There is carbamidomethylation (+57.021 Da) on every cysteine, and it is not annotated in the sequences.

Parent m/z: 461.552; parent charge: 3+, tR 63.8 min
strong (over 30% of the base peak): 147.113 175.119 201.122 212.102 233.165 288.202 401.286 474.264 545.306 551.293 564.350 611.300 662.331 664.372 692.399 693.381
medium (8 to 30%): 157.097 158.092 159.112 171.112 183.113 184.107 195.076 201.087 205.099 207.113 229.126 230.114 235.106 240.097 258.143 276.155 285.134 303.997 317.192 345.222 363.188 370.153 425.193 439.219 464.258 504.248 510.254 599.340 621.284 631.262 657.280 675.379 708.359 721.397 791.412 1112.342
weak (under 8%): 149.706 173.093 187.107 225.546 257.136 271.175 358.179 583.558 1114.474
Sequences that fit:
1. TMHFGTPTAYEK, 99%
Mods: none; Bonds covered: 7 of 11; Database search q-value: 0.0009; Protein: Xaa-Pro aminopeptidase 1 (XPNPEP1, Q9NQW7); Protein positions: 430-441; Taxon: Homo sapiens; Residues whose order the peaks leave open: T1-H3, F4-T6
Matched peaks: 611.30 = y5; 147.11 = y1; 258.14 = y2-H2O; 510.25 = y4; 276.16 = y2; 439.22 = y3; 370.15 = b3; 205.10 = a2; 657.28 = b6-H2O; 708.36 = y6

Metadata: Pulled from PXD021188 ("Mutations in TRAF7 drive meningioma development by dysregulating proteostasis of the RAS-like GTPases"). The specimen is from Homo sapiens. Conditions of this sample: material: primary meningeal cells; extract: tryptic digest, total proteome. enzyme=trypsin. The mass spectrometer was Q Exactive HF.